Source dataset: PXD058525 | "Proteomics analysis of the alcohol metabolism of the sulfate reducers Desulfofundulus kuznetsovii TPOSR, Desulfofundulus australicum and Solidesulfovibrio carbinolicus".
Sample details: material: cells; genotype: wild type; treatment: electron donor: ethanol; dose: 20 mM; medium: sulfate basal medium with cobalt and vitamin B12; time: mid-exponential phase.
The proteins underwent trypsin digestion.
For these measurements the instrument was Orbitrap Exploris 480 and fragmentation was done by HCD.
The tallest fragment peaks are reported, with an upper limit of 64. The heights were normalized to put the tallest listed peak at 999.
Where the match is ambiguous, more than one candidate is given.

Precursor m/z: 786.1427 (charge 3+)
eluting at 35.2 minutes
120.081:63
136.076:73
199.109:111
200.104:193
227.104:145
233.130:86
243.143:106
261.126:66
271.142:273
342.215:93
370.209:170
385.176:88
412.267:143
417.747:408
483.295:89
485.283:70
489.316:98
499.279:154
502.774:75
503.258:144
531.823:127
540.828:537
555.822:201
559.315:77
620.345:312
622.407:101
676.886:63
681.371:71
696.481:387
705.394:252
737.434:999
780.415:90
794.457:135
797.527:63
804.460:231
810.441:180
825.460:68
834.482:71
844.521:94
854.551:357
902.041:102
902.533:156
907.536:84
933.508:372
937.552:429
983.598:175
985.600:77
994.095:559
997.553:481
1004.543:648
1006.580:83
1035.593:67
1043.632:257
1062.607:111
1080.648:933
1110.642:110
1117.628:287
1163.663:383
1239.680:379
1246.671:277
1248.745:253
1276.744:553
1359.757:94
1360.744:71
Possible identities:
1) GAAAVLADRPLAGLPEGTPVLLVR: strong, 90%
PTMs: none
Chemical formula: C106H182N30O30
Calculated monoisotopic mass: 2355.3638 Da
Matched intensity: 46%
Cleavages seen: 14 of 23
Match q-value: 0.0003
From protein: UDP-N-acetylmuramoyl-tripeptide--D-alanyl-D-alanine ligase (murF, A0A4V0YQL1)
What each peak is:
120.081:63 unknown
136.076:73 unknown
199.109:111 TP internal
200.104:193 b3
227.104:145 PE internal
233.130:86 unknown
243.143:106 unknown
261.126:66 unknown
271.142:273 b4
342.215:93 a5
370.209:170 b5
385.176:88 PEGT internal
412.267:143 unknown
417.747:408 unknown
483.295:89 b6
485.283:70 unknown
489.316:98 unknown
499.279:154 unknown
502.774:75 unknown
503.258:144 unknown
531.823:127 y10-H2O²⁺
540.828:537 y10²⁺
555.822:201 unknown
559.315:77 unknown
620.345:312 unknown
622.407:101 unknown
676.886:63 unknown
681.371:71 unknown
696.481:387 y6
705.394:252 unknown
737.434:999 unknown
780.415:90 unknown
794.457:135 unknown
797.527:63 y7
804.460:231 unknown
810.441:180 unknown
825.460:68 b9
834.482:71 unknown
844.521:94 y16²⁺
854.551:357 y8
902.041:102 y17²⁺
902.533:156 unknown
907.536:84 unknown
933.508:372 unknown
937.552:429 y18²⁺
983.598:175 y9
985.600:77 unknown
994.095:559 y19²⁺
997.553:481 unknown
1004.543:648 unknown
1006.580:83 unknown
1035.593:67 b11
1043.632:257 y20²⁺
1062.607:111 unknown
1080.648:933 y10
1110.642:110 unknown
1117.628:287 unknown
1163.663:383 b13
1239.680:379 unknown
1246.671:277 unknown
1248.745:253 a14
1276.744:553 b14
1359.757:94 unknown
1360.744:71 unknown